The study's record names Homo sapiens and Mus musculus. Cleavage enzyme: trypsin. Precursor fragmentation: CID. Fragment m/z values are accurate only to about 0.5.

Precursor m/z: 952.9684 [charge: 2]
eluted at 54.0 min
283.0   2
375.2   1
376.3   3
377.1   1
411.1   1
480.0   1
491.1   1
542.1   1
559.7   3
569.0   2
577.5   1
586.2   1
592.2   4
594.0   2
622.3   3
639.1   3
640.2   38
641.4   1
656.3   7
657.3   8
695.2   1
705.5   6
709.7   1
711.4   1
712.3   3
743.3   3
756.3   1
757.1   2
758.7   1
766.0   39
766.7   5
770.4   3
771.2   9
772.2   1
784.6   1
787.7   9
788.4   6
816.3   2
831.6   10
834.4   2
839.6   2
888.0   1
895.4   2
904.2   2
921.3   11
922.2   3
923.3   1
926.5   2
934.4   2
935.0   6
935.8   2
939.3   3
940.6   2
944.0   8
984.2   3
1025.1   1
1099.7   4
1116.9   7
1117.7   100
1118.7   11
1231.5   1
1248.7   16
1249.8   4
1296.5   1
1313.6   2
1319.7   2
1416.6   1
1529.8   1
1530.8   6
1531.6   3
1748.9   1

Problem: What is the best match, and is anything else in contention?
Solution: QDMPNAMPVSELTDK(tmt), very strong, 99%

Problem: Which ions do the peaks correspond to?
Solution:
376.3	y1
559.7	y8^2
592.2	y3
639.1	b6-18
640.2	b6-17
641.4	b6-17 M+1
657.3	b6
705.5	y4
757.1	y12-18^2
766.0	y12^2
770.4	b7-18
771.2	b7-17
772.2	b7-17 M+1
788.4	b7
831.6	y13^2
921.3	y6
922.2	y6 M+1
944.0	precursor-18^2
1099.7	y8-18
1117.7	y8
1118.7	y8 M+1
1248.7	y9
1249.8	y9 M+1
1319.7	y10
1530.8	y12

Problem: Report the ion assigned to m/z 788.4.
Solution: m/z 788.4 is b7: the first 7 residues (QDMPNAM), charge 1+.

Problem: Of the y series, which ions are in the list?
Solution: y1, y3, y4, y6, y8, y9, y10, y12 and y13.

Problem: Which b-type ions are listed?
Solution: b6 and b7.